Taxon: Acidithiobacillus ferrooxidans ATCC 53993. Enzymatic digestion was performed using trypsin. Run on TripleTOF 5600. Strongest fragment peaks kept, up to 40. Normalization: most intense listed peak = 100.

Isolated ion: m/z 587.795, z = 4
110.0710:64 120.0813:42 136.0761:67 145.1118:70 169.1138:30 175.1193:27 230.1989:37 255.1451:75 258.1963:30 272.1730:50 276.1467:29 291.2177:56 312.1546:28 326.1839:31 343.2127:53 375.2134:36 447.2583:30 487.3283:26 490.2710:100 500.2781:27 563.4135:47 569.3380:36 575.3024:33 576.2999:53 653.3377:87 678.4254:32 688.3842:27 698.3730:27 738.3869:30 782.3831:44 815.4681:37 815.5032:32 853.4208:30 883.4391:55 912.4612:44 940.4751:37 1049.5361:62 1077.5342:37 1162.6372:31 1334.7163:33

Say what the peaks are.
{"y1": 175.12, "y2": 272.17, "y3": 343.21, "y4": 490.27, "y5": 653.34, "y6": 782.38, "y7": 883.44, "b1": 258.20, "b4": 569.34, "b5": 698.37, "b10": 1334.72, "y2-NH3": 255.15, "y3-NH3": 326.18, "a1": 230.20, "internal PVD": 312.15, "imm. H": 110.07, "imm. F": 120.08, "imm. Y": 136.08}

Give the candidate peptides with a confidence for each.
{"(itraq4)-LPVDETIREHMTEYFAPR": "99%"}

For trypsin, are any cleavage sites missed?
1 (after R8).

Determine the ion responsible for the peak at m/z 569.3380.
m/z 569.3380 represents b4, namely the first 4 residues (LPVD), charge 1+.

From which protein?
Cytochrome b (petB, Q9KIW3), residues 12 to 29 (other genes whose proteins hold it: 2).

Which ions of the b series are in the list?
b1, b4, b5 and b10.